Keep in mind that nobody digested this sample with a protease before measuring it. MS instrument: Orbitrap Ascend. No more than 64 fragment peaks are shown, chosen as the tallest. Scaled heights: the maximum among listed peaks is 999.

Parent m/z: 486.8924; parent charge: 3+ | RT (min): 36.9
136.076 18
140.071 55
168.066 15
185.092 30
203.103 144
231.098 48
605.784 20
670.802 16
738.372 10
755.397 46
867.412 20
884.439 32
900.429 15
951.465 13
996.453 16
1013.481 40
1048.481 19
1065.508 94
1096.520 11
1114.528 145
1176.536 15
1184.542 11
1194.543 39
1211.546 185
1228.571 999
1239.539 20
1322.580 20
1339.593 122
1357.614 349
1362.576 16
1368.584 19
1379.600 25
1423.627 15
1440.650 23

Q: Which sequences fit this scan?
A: TENTEENRRFY, probability 99%

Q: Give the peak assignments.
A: 136.076 -> immonium Y | 203.103 -> a2 | 231.098 -> b2 | 605.784 -> y9-H2O++ | 670.802 -> y10-NH3++ | 738.372 -> y5-NH3 | 755.397 -> y5 | 867.412 -> y6-NH3 | 884.439 -> y6 | 996.453 -> y7-NH3 | 1013.481 -> y7 | 1096.520 -> y8-H2O | 1114.528 -> y8 | 1211.546 -> y9-NH3 | 1228.571 -> y9 | 1339.593 -> y10-H2O | 1357.614 -> y10

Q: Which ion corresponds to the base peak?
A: m/z 1228.571 corresponds to y9, i.e. the last 9 residues (NTEENRRFY), charge 1+.

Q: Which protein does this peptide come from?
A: Fructose-bisphosphate aldolase A (ALDOA, P04075), residues 49 to 59.

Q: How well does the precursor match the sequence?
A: A theoretical m/z of 486.8918 puts the error at +1.3 ppm.